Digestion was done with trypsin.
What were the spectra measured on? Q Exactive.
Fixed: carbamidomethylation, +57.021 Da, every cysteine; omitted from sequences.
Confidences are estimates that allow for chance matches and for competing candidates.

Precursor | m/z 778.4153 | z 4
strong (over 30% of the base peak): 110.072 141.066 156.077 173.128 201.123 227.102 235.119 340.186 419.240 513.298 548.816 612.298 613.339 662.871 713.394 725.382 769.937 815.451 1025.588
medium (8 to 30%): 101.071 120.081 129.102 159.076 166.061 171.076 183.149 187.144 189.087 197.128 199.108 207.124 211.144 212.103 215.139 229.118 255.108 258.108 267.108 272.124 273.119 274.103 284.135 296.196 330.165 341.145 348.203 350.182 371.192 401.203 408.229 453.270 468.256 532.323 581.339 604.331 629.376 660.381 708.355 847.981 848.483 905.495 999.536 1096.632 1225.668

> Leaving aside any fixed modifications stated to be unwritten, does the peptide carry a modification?
No modifications to list.

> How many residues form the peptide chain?
Residues: 30.

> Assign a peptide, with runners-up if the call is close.
GTNPELISSTLSTDGVLTVEAPLPHLAIQH [confident, 99%]

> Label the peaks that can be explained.
156.077 (y1+), 284.135 (y2+), 468.256 (y4+), 581.339 (y5+), 815.451 (y7+), 408.229 (y7++), 1025.588 (y9+), 513.298 (y9++), 1096.632 (y10+), 548.816 (y10++), 1225.668 (y11+), 613.339 (y11++), 662.871 (y12++), 713.394 (y13++), 769.937 (y14++), 847.981 (y16++), 905.495 (y17++), 999.536 (y19++), 159.076 (b2+), 273.119 (b3+), 612.298 (b6+), 725.382 (b7+), 267.108 (y2-NH3+), 604.331 (y11-H2O++), 141.066 (b2-H2O+), 255.108 (b3-H2O+), 708.355 (b7-NH3+), 171.076 (internal ST-H2O), 173.128 (internal IS-CO), 183.149 (internal PL-CO), 187.144 (internal TL-CO), 189.087 (internal ST), 197.128 (internal TL-H2O), 199.108 (internal PE-CO), 201.123 (internal IS), 207.124 (internal PH-CO), 211.144 (internal PL), 212.103 (internal NP), 215.139 (internal TL), 227.102 (internal PE), 229.118 (internal VE), 235.119 (internal PH), 272.124 (internal DGV), 274.103 (internal TDG), 330.165 (internal TVE), 340.186 (internal PEL), 341.145 (internal NPE), 348.203 (internal LPH), 401.203 (internal TVEA), 419.240 (internal PHLA), 453.270 (internal PELI), 532.323 (internal PHLAI), 629.376 (internal PLPHLA), 660.381 (internal PHLAIQ), 101.071 (imm(Q)), 110.072 (imm(H)), 848.483 (y16++ isotope)

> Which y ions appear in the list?
y1, y2, y4, y5, y7, y9, y10, y11, y12, y13, y14, y16, y17 and y19.

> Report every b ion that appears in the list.
b2, b3, b6 and b7.

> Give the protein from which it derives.
p27 (Q17173), residues 180 to 209 (other genes whose proteins hold it: 1).